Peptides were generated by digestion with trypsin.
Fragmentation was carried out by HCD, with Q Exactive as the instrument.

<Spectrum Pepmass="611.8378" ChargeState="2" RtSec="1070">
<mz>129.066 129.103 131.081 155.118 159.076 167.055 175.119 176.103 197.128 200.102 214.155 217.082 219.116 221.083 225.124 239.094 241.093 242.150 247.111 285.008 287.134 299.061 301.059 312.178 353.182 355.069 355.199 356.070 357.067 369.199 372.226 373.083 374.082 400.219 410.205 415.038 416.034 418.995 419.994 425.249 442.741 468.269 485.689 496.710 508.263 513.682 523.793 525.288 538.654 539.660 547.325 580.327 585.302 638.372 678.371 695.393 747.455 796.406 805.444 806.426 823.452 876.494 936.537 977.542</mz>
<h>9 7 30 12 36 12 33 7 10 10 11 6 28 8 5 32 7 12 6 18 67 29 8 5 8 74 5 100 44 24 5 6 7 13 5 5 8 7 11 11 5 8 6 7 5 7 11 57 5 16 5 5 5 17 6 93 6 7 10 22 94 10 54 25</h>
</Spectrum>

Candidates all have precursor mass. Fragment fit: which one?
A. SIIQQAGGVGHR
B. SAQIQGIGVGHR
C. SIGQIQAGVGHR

B; SAQIQGIGVGHR.

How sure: secure
Fragment annotation:
ion	m/z
a2	131.081
b2	159.076
y1	175.119
AQ internal	200.102
QI-CO internal	214.155
QI internal	242.150
b3	287.134
y2	312.178
y3	369.199
a4	372.226
b4	400.219
y4	468.269
y5-NH3	508.263
y5	525.288
b6	585.302
y6	638.372
y7-NH3	678.371
y7	695.393
y8-NH3	806.426
y8	823.452
y9	936.537